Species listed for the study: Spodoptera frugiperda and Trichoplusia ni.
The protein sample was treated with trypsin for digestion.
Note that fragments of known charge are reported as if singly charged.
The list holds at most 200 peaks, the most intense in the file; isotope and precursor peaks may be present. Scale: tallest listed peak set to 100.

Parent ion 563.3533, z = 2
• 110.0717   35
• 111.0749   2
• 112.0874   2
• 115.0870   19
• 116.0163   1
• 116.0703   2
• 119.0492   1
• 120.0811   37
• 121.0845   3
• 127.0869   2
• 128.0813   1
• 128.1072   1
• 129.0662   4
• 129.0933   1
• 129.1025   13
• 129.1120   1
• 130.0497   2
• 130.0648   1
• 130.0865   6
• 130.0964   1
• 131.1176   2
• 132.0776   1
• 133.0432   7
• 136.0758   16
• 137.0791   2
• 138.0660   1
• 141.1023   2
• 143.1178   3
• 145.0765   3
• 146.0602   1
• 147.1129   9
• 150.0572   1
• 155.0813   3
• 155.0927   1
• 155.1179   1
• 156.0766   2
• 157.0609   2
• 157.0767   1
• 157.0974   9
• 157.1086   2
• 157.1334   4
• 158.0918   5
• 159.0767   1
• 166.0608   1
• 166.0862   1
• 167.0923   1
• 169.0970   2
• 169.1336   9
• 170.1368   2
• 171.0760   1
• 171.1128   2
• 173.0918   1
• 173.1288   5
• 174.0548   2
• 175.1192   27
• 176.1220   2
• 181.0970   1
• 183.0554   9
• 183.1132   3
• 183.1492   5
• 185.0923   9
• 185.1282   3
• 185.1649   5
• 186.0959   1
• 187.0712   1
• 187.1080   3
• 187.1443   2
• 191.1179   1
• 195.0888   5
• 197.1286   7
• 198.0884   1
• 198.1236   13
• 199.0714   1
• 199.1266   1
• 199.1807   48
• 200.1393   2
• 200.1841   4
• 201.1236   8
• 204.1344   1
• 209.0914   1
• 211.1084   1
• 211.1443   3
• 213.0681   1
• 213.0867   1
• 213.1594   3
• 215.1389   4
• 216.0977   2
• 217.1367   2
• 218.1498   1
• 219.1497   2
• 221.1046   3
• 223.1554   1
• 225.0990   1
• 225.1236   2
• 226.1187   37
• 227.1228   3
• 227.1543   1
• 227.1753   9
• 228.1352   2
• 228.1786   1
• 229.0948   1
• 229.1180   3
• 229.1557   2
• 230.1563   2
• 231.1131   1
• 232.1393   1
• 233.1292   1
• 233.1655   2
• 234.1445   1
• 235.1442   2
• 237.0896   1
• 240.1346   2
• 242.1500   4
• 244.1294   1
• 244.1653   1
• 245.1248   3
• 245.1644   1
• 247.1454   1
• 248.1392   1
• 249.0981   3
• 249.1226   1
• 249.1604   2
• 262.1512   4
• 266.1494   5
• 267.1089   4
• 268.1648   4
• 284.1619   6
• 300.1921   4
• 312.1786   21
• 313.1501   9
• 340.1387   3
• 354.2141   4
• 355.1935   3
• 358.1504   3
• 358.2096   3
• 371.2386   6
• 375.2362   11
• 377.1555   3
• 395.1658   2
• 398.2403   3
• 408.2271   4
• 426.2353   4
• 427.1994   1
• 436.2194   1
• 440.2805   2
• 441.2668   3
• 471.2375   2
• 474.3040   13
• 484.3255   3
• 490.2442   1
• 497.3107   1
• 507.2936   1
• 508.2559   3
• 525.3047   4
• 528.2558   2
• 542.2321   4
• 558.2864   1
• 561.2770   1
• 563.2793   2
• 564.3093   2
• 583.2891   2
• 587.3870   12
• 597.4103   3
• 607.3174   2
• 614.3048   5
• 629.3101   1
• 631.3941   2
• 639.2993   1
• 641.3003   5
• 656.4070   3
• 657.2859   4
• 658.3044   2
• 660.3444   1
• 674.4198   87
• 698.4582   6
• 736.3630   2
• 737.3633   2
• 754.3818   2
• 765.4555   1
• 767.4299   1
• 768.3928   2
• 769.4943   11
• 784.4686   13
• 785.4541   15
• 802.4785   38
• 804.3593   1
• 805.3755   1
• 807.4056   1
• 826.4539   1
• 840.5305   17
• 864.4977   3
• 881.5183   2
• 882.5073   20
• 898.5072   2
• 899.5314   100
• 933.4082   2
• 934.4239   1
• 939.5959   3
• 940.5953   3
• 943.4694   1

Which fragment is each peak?
175.12 → y1
262.15 → y2
375.24 → y3
474.30 → y4
587.39 → y5
674.42 → y6
802.48 → y7
899.53 → y8
227.18 → b2
157.11 → y1-H2O
158.09 → y1-NH3
245.12 → y2-NH3
358.21 → y3-NH3
656.41 → y6-H2O
784.47 → y7-H2O
785.45 → y7-NH3
881.52 → y8-H2O
882.51 → y8-NH3
441.27 → y8-H2O^2
199.18 → a2
173.13 → int(SL-CO)
183.11 → int(SL-H2O)
183.15 → int(IP-CO)
185.16 → int(LV-CO)
198.09 → int(QS-H2O)
198.12 → int(PQ-CO)
201.12 → int(SL)
211.14 → int(IP)
213.16 → int(LV)
216.10 → int(QS)
226.12 → int(PQ)
300.19 → int(SLV)
313.15 → int(PQS)
426.24 → int(IPQS)
525.30 → int(PQSLV)
112.09 → R-NH3 immonium
129.11 → R immonium
176.12 → y1 iso1
199.13 → int(PQ-CO) iso1
200.18 → a2 iso1
227.12 → int(PQ) iso1
228.18 → b2 iso1

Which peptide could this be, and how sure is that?
#1 LIPQSLVISR: 99%

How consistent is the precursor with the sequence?
The deviation from the calculated m/z of 563.3531 is +0.3 ppm.